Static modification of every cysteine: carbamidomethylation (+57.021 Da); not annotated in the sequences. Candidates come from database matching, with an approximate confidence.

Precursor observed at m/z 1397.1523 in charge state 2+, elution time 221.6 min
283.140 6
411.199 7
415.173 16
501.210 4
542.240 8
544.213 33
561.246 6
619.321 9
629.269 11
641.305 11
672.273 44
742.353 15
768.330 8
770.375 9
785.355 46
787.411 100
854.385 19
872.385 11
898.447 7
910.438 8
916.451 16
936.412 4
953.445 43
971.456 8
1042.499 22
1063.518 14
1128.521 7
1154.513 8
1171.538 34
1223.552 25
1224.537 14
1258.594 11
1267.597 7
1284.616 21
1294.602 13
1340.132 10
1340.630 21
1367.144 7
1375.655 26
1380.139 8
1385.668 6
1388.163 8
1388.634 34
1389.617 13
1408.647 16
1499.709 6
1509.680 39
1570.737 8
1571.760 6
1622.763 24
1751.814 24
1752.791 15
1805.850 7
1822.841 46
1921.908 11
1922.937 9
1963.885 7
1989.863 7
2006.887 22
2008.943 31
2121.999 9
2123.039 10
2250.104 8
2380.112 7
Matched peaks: PAN internal (283.140), PANQ internal (411.199), b3 (415.173), PANQM internal (542.240), b4 (544.213), y5 (619.321), PANQMV internal (641.305), b5 (672.273), b6-NH3 (768.330), y7-NH3 (770.375), b6 (785.355), y7 (787.411), b7-H2O (854.385), b7 (872.385), y8-H2O (898.447), y8 (916.451), b8-H2O (953.445), b8 (971.456), b9 (1042.499), y9 (1063.518), b10-NH3 (1154.513), b10 (1171.538), y10 (1223.552), y22 2+ (1258.594), b11-NH3 (1267.597), b11 (1284.616), y11 (1294.602), y23 2+ (1340.132), y23 2+ iso1 (1340.630), b12 (1385.668), prec-NH3 2+ (1388.634), y12 (1408.647), b13 (1499.709), y13 (1509.680), b14 (1570.737), y14 (1622.763), y15 (1751.814), y16 (1822.841), y17 (1921.908), b17-NH3 (1989.863), b17 (2006.887), y18 (2008.943), y20 (2250.104)
Match: [Carbamyl]-AYHEQLSVAEITNACFEPANQMVK (prob. 99%)
Modifications: carbamylation on the N-terminus
Molecular formula: C120H185N33O40S2
Calculated mass: 2792.2898 Da
Intensity explained: 81%
Cleavages seen: 18 of 23
Order not shown by the fragments: P18-A19, N20-K24

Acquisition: The material is from Homo sapiens. Proteolysis was carried out with trypsin. The technique used to fragment the peptides was HCD.